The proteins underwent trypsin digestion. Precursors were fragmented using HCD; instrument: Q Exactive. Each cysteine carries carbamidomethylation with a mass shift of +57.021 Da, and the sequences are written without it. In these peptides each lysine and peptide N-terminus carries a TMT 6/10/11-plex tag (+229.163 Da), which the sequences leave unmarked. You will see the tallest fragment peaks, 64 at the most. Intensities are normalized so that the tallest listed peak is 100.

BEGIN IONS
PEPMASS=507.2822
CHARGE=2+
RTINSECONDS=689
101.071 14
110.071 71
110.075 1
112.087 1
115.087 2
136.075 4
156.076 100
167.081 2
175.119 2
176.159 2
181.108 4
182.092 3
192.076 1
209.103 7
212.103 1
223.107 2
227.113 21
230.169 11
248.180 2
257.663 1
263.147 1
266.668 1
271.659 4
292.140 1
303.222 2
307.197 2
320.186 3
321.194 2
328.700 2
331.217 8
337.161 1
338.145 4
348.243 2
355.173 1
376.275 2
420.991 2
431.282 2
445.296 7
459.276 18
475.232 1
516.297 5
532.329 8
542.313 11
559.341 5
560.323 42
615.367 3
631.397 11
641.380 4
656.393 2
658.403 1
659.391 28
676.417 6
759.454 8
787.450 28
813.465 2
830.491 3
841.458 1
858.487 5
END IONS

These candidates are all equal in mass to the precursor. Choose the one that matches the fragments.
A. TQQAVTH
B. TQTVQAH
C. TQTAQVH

Answer: B
Matched b and y ions: 4 for A, 9 for B and 5 for C.

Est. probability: 99%
Fragment annotation: y1 = 156.076, imm H = 110.071, b3 = 560.323, b4 = 659.391, b5 = 787.450, y2 = 227.113, b2 = 459.276, imm Q = 101.071, tag ion = 230.169, a4 = 631.397, b3-H2O = 542.313, a3 = 532.329, b1 = 331.217, a5 = 759.454, y2-H2O = 209.103, b6 = 858.487, b4-H2O = 641.380, y3-NH3 = 338.145, a6 = 830.491, a2 = 431.282, a1 = 303.222, y3-H2O = 337.161, y3 = 355.173, b6-NH3 = 841.458